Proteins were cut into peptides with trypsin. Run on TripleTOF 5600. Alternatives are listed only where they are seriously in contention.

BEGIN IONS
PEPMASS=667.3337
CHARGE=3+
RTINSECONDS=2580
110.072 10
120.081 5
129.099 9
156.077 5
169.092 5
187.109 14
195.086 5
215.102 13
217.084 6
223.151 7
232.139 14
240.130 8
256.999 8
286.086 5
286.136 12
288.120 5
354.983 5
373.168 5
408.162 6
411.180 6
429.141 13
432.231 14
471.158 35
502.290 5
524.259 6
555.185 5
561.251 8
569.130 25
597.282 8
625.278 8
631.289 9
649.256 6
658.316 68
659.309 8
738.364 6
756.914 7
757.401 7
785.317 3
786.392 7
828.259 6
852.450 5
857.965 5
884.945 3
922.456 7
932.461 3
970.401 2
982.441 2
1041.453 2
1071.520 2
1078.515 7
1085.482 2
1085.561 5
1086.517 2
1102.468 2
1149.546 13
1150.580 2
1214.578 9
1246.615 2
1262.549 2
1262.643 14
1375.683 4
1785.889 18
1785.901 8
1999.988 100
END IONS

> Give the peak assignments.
{"232.139": "y2 +GR", "658.316": "y6", "1078.515": "y9 +YEK", "1149.546": "y10 +A", "1262.643": "y11 +L", "1785.901": "y16", "215.102": "b2 +DV", "286.136": "b3 +A", "625.278": "b6 +MAH", "738.364": "b7 +I", "1085.561": "b10 +LAY", "1214.578": "b11 +E", "884.945": "b16++", "187.109": "a2", "597.282": "a6", "1999.988": "precursor", "411.180": "AMAH internal", "110.072": "Imm-H"}

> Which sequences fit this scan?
{"DVAMAHILAYEKPEAEGR": "99%"}

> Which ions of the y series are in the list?
y2, y6, y9, y10, y11 and y16.

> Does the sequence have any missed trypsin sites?
Missed cleavages: none.